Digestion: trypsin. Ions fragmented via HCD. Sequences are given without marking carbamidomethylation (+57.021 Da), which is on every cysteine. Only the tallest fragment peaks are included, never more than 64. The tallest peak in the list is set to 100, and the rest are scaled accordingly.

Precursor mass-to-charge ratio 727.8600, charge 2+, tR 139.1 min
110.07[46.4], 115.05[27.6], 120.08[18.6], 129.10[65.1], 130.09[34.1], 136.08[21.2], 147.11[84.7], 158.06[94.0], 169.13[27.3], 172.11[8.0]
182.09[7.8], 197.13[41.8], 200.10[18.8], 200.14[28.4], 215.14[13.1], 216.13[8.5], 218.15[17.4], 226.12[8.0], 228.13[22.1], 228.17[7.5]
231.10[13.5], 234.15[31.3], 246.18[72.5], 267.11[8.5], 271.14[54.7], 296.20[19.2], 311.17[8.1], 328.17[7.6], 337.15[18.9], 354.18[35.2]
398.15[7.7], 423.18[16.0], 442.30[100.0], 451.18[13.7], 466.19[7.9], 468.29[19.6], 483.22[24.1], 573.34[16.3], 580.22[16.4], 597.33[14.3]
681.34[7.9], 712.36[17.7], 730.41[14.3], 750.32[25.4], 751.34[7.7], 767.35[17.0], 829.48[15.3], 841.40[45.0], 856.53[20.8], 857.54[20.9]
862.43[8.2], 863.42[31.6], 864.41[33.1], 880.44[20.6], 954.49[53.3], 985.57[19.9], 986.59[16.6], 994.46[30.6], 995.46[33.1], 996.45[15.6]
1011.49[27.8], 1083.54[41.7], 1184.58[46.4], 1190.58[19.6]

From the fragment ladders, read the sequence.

The neutral mass calculated from the precursor m/z 727.8600 and charge 2+ is 1453.705 Da.

y series, read from the C-terminus, beginning at water plus a proton (19.018):
y1 147.11: +128.09 = K
y2 218.15: +71.04 = A
y4 468.29: +250.14 = a gap that could be H + L/I
y5 597.33: +129.04 = E
y6 712.36: +115.03 = D
y7 841.40: +129.04 = E
y8 954.49: +113.09 = L/I
y9 1083.54: +129.05 = E
y10 1184.58: +101.04 = T
From: last y ion; to: whole peptide (MH+); difference: 270.13 = a gap that could be N + R

Series: b; read from: N-terminus; start: a proton (1.007):
b1 158.06: +157.05 = N with the terminal +43.01
b2 271.14: +113.08 = L/I

These singly charged ions give only part of the sequence: [+43.0058]-NLTELEDE{250.14}AK. Mass does not tell L from I, so L stands for either.

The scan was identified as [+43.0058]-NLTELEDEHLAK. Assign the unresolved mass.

250.14 Da is HL, whose residues add up to 250.143.
The peptide's calculated mass is 1453.705 Da.

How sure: 99%
Fragment assignments:
  110.07 Imm-H
  129.10 y1-H2O+
  130.09 y1-NH3+
  147.11 y1+
  158.06 b1+
  200.14 y2-H2O+
  218.15 y2+
  271.14 b2+
  354.18 b3-H2O+
  468.29 y4+
  483.22 b4-H2O+
  597.33 y5+
  712.36 y6+
  841.40 y7+
  954.49 y8+
  1083.54 y9+
  1184.58 y10+